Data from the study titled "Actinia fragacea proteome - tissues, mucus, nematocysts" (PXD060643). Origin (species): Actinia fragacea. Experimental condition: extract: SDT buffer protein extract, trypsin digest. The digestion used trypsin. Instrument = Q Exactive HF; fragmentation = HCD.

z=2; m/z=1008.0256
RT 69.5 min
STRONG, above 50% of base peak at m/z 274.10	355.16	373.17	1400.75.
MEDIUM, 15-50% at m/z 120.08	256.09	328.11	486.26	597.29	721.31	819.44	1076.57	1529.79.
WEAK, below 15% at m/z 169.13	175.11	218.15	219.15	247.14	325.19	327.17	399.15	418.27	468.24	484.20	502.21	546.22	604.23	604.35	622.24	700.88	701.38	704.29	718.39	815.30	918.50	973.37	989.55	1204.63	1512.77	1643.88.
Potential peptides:
- DGTVIEPVQSAVTNWSIAK (75%)
Precursor neutral mass: 2014.037 Da
Fragment ions:
y13	1400.75
b4-H2O	355.16
b3	274.10
b4	373.17
b3-H2O	256.09
y14	1529.79
y10	1076.57
b5	486.26
y7	819.44
b6-H2O	597.29
y11	1204.63
internal-PVQ	325.19
y9	989.55
y14-NH3	1512.77
y8	918.50
y6	718.39
y13^2+ isotope	701.38
y13^2+	700.88
b5-H2O	468.24
y4	418.27
y5	604.35
y2	218.15